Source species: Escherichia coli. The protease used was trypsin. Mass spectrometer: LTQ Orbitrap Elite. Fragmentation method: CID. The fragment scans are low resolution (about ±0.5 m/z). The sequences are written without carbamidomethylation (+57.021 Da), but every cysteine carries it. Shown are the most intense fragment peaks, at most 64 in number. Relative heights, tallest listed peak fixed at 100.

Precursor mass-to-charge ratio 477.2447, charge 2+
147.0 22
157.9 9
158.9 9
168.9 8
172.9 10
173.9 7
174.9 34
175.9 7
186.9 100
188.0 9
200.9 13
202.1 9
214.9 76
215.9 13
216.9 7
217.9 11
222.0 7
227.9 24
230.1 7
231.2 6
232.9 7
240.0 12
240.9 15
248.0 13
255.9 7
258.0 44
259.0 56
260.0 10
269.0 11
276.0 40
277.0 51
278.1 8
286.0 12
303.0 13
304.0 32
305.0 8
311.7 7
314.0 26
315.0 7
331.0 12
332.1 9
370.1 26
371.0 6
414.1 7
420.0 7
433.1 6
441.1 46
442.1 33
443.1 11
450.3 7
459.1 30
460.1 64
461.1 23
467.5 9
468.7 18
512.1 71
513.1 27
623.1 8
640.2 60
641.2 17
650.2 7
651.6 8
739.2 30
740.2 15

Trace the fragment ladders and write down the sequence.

Precursor m/z 477.2447 at 2+ works out to 952.475 Da neutral mass.

Take water plus a proton (19.018) as the start and read the y series from the C-terminus:
y1 174.9: +155.9 = R
y2 304.0: +129.1 = E
y3 441.1: +137.1 = H
y4 512.1: +71.0 = A
y5 640.2: +128.1 = K/Q
y6 739.2: +99.0 = V
Gap from the last y ion to MH+: 214.3 = a gap consistent with D + V, or L/I + T

b ions read from the N-terminal end; the starting point is a proton (1.007):
b2 214.9: +213.9 = a gap consistent with D + V, or L/I + T
b3 314.0: +99.1 = V
b(n) 650.2: +336.2 = an unread stretch
Gap from the last b ion to MH+ - H2O: 285.3 = a gap consistent with E + R, or V + W

These singly charged ions give only part of the sequence: [213.9]V(K/Q)AHER.

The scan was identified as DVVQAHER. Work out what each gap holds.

213.9 = DV (calculated 214.095)
The peptide's calculated mass is 952.473 Da.

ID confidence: confident, 99%
Identified fragments: 174.9 = y1; 186.9 = a2; 214.9 = b2; 286.0 = a3 or y2-H2O; 304.0 = y2; 314.0 = b3; 370.1 = y6²⁺; 414.1 = a4; 441.1 = y3; 512.1 = y4; 623.1 = y5-NH3; 640.2 = y5; 641.2 = y5 13C; 650.2 = b6; 739.2 = y6; 740.2 = y6 13C